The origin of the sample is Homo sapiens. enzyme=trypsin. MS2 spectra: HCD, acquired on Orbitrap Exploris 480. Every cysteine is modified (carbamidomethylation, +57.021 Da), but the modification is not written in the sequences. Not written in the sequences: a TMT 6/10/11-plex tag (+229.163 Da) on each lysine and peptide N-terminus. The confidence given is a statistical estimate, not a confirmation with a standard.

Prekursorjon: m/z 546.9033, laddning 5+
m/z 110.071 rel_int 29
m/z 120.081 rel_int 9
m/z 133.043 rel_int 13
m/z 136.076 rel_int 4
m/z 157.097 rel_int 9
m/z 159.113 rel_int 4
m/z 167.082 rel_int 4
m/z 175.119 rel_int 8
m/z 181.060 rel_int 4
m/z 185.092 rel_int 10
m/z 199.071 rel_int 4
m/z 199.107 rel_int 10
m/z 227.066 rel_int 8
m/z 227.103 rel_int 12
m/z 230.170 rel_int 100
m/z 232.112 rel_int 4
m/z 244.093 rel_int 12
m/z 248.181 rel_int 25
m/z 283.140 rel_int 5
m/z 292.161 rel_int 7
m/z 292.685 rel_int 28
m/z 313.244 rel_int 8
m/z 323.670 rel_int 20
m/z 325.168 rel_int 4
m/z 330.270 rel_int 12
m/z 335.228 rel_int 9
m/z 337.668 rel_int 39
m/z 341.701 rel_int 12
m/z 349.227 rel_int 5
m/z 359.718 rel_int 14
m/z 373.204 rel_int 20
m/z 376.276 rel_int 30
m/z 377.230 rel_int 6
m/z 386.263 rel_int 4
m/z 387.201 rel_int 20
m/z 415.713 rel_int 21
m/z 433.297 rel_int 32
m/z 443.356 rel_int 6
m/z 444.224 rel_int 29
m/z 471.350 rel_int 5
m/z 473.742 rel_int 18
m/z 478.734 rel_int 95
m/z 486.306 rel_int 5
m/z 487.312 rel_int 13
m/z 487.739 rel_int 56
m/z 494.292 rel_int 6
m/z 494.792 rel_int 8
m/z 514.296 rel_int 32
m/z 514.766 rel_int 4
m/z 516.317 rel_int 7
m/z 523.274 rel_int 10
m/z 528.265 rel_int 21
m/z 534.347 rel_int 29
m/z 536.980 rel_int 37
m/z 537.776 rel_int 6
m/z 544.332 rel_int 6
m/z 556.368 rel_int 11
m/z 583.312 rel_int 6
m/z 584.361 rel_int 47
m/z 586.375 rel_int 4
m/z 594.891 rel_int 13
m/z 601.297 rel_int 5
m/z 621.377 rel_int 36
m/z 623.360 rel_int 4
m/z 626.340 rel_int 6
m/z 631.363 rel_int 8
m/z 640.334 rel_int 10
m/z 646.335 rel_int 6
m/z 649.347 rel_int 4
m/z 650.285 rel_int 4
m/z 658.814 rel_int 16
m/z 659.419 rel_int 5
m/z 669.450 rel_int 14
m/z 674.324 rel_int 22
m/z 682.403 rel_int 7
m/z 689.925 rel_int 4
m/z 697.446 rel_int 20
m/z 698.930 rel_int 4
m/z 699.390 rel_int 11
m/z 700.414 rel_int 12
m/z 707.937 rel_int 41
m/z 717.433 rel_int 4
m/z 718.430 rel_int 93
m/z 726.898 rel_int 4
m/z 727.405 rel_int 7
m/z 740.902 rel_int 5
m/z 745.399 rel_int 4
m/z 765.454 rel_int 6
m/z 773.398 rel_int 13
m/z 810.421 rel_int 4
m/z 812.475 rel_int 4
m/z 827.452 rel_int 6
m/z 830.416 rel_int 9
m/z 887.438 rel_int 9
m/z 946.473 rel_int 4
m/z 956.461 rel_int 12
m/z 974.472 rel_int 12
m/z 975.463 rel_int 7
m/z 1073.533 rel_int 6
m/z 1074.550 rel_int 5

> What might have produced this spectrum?
- FHCVGGSVQDPEKIPSTGK (very high, 99%)

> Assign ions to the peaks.
376.276 (y1), 433.297 (y2), 534.347 (y3), 621.377 (y4), 718.430 (y5), 359.718 (y5^2+), 594.891 (y7^2+), 659.419 (y8^2+), 707.937 (y9^2+), 765.454 (y10^2+), 514.296 (b2), 674.324 (b3), 337.668 (b3^2+), 773.398 (b4), 387.201 (b4^2+), 830.416 (b5), 415.713 (b5^2+), 887.438 (b6), 444.224 (b6^2+), 974.472 (b7), 487.739 (b7^2+), 1073.533 (b8), 601.297 (b9^2+), 658.814 (b10^2+), 700.414 (y5-18), 586.375 (y7-17^2+), 698.930 (y9-18^2+), 956.461 (b7-18), 478.734 (b7-18^2+), 528.265 (b8-18^2+), 486.306 (a2), 646.335 (a3), 745.399 (a4), 946.473 (a7), 157.097 (internal VG), 167.082 (internal PS-18), 185.092 (internal PS), 199.107 (internal PE-28), 227.103 (internal PE), 244.093 (internal QD), 443.356 (internal KI-28), 471.350 (internal KI), 584.361 (internal PEK), 697.446 (internal PEKI), 699.390 (internal DPEK), 110.071 (imm. H), 120.081 (imm. F), 133.043 (imm. C(cam)), 230.170 (cleaved tag)

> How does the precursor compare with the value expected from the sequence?
The computed m/z is 546.9029; the error is therefore +0.8 ppm.

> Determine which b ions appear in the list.
b2, b3, b4, b5, b6, b7, b8, b9 and b10.